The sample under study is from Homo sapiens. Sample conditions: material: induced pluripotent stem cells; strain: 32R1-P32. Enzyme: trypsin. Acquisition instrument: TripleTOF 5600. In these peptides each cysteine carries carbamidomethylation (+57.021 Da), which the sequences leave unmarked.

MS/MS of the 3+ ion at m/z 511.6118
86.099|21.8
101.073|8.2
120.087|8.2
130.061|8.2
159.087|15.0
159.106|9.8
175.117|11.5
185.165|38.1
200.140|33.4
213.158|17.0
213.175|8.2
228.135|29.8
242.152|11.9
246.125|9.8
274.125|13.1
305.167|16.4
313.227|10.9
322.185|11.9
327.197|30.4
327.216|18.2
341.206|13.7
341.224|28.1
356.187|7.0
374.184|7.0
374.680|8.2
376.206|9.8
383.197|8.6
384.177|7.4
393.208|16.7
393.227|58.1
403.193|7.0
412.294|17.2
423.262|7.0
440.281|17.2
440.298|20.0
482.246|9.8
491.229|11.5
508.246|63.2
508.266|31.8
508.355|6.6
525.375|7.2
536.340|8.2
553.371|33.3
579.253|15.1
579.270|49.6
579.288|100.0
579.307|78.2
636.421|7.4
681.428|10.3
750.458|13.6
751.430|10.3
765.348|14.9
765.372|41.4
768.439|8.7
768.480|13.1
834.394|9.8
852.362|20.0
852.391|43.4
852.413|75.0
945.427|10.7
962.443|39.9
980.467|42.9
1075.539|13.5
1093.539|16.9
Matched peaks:
* 86.099 = imm L/I
* 175.117 = y1
* 185.165 = a2
* 200.140 = int LN-CO
* 213.158 = b2
* 228.135 = int LN
* 322.185 = y2
* 327.197 = b3
* 374.184 = y6-H2O++
* 374.680 = y6-NH3++
* 393.227 = y3
* 423.262 = b4-NH3
* 440.281 = b4
* 491.229 = y4-NH3
* 508.246 = y4
* 525.375 = a5
* 536.340 = b5-NH3
* 553.371 = b5
* 579.288 = y5
* 681.428 = b6
* 750.458 = b7-H2O
* 751.430 = b7-NH3
* 765.372 = y6
* 834.394 = y7-H2O
* 852.391 = y7
* 962.443 = y8-H2O
* 980.467 = y8
* 1075.539 = y9-H2O
* 1093.539 = y9
Peptide: VLNLIQSWADAFR
Match confidence: confident
Elemental formula: C71H109N19O19; Error: -0.7 ppm; Bonds covered: 11 of 12; From protein: Target of Myb1 membrane trafficking protein (TOM1, O60784); Position in protein: 117-129; Protein's organism: Homo sapiens; Precursor neutral mass: 1531.814 Da